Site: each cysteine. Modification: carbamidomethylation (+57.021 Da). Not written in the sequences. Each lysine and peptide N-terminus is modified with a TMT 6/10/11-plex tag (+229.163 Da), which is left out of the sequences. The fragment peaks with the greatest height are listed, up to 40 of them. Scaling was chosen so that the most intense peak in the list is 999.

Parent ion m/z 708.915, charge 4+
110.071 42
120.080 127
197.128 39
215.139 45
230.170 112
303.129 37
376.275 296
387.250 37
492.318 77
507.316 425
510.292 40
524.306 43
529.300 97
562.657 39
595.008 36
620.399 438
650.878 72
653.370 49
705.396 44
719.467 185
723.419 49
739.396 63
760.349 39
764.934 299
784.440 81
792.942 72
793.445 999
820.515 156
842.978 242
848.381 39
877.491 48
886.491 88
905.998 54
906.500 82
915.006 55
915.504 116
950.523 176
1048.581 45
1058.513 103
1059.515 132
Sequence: KGEPISTEDLGVSGALTVLMK (prob. 0.99)
Molecular formula: C117[13C]12H221N26[15N]3O38S; Calculated mass: 2831.6287 Da; Matched intensity: 80%; Backbone bonds with an ion: 14 of 20; Organism: Felis catus
Fragment matches: 376.28 [y1 +K], 507.32 [y2 +M], 620.40 [y3 +L], 719.47 [y4 +V], 820.52 [y5 +T], 387.25 [b3(2+) +KGE], 492.32 [b5(2+) +PI], 650.88 [b8(2+) +STE], 764.93 [b10(2+) +DL], 793.45 [b11(2+) +G], 842.98 [b12(2+) +V], 886.49 [b13(2+) +S], 915.01 [b14(2+) +G], 950.52 [b15(2+) +A], 784.44 [b11-H2O(2+)], 877.49 [b13-H2O(2+)], 906.00 [b14-H2O(2+)], 906.50 [b14-NH3(2+)], 1048.58 [b17-H2O(2+)], 197.13 [internal-LT-H2O], 215.14 [internal-LT], 230.17 [intact tag], 915.50 [b14(2+) 13C]

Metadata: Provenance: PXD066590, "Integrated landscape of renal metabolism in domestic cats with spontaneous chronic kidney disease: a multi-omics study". Sampled organism(s): Felis catus. Experimental condition: material: kidney medulla. Proteins were proteolysed with trypsin. Spectrometer: Orbitrap Fusion Lumos.